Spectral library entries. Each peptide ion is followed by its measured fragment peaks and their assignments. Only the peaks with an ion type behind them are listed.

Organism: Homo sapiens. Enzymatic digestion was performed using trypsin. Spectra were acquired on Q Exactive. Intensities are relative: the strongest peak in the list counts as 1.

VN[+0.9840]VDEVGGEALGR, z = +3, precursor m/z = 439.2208
158.093 0.01 (y1-NH3) / 175.119 0.03 (y1) / 215.101 0.07 (b2) / 217.081 0.01 (internal DE-CO)
232.141 0.10 (y2) / 244.093 0.03 (internal GGE) / 245.077 0.09 (internal DE) / 258.109 0.01 (internal GEA)
314.170 0.02 (b3) / 315.130 0.03 (internal GGEA) / 326.135 0.02 (internal VDE-H2O) / 328.198 0.02 (y3-NH3)
330.127 0.05 (internal N[+0.9840]VD) / 344.146 0.09 (internal VDE) / 345.224 0.16 (y3) / 399.236 0.01 (y4-NH3)
416.262 0.42 (y4) / 429.198 0.07 (b4) / 443.214 0.01 (internal VDEV) / 459.172 0.20 (internal N[+0.9840]VDE)
527.290 0.07 (y5-H2O) / 530.247 0.06 (a5) / 540.231 0.04 (b5-H2O) / 545.305 0.14 (y5)
558.240 0.14 (b5) / 602.326 0.25 (y6) / 641.335 0.06 (y7-H2O) / 659.347 1.00 (y7)
758.413 0.07 (y8) / 887.457 0.02 (y9) / 1002.481 0.04 (y10)
Certainty: 0.98

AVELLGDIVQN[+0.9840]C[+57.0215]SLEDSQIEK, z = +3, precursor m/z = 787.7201
143.118 0.06 (a2) / 171.113 0.08 (b2) / 201.124 0.03 (internal SL) / 215.139 0.04 (internal EL-CO)
228.134 0.03 (internal VQ) / 243.134 0.05 (internal EL) / 258.146 0.04 (y2-H2O) / 276.155 0.03 (y2)
286.140 0.12 (internal LGD) / 300.156 0.22 (b3) / 389.241 0.04 (y3) / 413.240 0.19 (b4)
526.324 0.11 (b5) / 604.333 0.19 (y5) / 680.363 0.09 (b7-H2O) / 698.378 0.27 (b7)
719.355 0.40 (y6) / 811.459 0.26 (b8) / 830.397 0.08 (y7-H2O) / 848.403 0.95 (y7)
961.486 0.57 (y8) / 1048.520 0.89 (y9) / 1306.559 0.11 (y11-NH3) / 1323.573 1.00 (y11)
1434.624 0.45 (y12-NH3) / 1451.629 0.19 (y12) / 1550.691 0.17 (y13)
Certainty: 0.95